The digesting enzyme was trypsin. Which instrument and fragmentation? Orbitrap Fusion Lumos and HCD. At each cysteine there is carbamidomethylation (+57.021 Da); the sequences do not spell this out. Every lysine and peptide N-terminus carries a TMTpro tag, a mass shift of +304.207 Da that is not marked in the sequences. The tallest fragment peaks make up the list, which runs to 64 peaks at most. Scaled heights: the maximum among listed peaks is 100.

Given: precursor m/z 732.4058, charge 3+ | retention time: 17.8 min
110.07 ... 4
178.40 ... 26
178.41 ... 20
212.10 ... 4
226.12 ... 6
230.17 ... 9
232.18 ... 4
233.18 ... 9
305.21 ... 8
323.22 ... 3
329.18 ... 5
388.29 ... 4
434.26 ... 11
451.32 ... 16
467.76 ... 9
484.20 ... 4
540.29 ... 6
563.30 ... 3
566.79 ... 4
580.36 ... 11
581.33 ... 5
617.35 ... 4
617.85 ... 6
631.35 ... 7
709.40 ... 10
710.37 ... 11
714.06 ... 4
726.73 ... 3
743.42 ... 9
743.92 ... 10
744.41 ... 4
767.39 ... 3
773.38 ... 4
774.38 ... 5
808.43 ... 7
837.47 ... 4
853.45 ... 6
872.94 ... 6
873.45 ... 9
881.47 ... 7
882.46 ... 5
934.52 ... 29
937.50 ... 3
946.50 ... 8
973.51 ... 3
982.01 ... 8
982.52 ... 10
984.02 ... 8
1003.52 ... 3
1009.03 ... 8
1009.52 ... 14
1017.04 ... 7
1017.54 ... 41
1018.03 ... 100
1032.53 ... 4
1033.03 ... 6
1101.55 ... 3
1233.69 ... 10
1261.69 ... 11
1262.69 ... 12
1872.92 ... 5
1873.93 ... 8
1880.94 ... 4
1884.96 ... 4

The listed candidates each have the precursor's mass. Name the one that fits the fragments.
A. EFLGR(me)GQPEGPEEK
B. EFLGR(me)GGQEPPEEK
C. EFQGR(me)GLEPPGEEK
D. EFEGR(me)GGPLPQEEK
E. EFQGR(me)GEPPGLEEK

Answer: D

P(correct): 0.90
Fragment matches: 212.10 internal GGP | 305.21 intact tag | 434.26 b1 | 451.32 y1 | 467.76 y5²⁺ | 484.20 internal PQEE | 580.36 y2 | 581.33 b2 | 631.35 b9²⁺ | 709.40 y3 | 710.37 b3 | 726.73 precursor-NH3³⁺ | 743.42 y11²⁺ | 743.92 y11²⁺ isotope | 767.39 b4 | 808.43 b12²⁺ | 837.47 y4 | 872.94 b13²⁺ | 873.45 b13²⁺ isotope | 881.47 y13²⁺ | 934.52 y5 | 937.50 b5 | 1233.69 a9 | 1261.69 b9 | 1262.69 b9 isotope